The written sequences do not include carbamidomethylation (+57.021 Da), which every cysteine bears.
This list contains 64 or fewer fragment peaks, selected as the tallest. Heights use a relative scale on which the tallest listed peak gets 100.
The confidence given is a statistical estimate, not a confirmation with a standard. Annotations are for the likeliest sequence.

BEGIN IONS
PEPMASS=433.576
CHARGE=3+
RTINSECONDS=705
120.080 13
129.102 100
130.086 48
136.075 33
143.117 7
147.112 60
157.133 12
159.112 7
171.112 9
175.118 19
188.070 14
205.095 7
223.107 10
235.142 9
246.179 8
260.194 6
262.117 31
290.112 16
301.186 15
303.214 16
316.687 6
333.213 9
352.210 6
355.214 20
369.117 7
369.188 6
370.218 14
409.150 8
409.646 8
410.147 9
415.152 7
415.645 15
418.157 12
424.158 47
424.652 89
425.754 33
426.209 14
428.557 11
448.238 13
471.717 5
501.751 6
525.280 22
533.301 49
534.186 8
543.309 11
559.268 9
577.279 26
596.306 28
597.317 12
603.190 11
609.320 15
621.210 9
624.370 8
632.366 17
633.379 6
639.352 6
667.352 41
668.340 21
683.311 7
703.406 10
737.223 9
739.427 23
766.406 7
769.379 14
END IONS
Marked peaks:
533.30 → y4+
667.35 → b7+
596.31 → b6+
525.28 → b5+
175.12 → y1+
632.37 → y5+
303.21 → y2+
426.21 → b4+
703.41 → y6+
205.10 → b4-NH3++
766.41 → b8+
352.21 → y6++
639.35 → a7+
369.19 → b3+
316.69 → y5++
Ranking: {"RPDGVAAVTEKR": 0.99}
Modified residues: none | Molecular formula: C54H95N19O18 | Monoisotopic mass: 1297.7102 Da | Bonds covered: 8 of 11 | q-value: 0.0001 | Protein: CDK5RAP3 protein homolog (cdkr-3, Q9U2Y2) | Position in protein: 363-374 | Stretches of unproven order: R1-D3, T9-E10

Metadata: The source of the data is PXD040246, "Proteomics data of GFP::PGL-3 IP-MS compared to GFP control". The sample is from Caenorhabditis elegans. The sample was digested using trypsin. The peptide ions were fragmented by HCD; the mass spectrometer was Orbitrap Exploris 480.